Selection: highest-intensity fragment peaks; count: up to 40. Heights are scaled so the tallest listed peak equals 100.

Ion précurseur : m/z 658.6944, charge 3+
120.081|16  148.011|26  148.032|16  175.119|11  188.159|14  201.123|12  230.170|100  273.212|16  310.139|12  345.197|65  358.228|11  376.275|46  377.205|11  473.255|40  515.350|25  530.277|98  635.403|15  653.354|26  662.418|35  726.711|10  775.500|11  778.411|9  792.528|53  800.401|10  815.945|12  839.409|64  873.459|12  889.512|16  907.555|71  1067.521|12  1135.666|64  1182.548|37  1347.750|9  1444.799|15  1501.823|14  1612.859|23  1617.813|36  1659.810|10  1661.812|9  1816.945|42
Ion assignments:
230.170	whole tag
530.277	b3
907.555	y5
345.197	b1
839.409	b6
1135.666	y7
792.528	y4
376.275	y1
473.255	b2
1182.548	b9
662.418	y3-NH3
515.350	y2-NH3
1612.859	y12-NH3
120.081	Imm-F
1444.799	y10
1501.823	y11
1067.521	b8
310.139	int(PPD)
775.500	y4-NH3
1347.750	y9
Match: (+229.16)-DQGPPDLDDIFRK(+229.16), very strong, 99%
Theoretical neutral mass: 1973.0624 Da
Mass error: -0.5 ppm
Share of listed intensity explained: 72%
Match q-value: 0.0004
Measured neutral mass: 1973.061 Da

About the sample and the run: The sample was digested using trypsin. Acquisition was done on Orbitrap Fusion Lumos.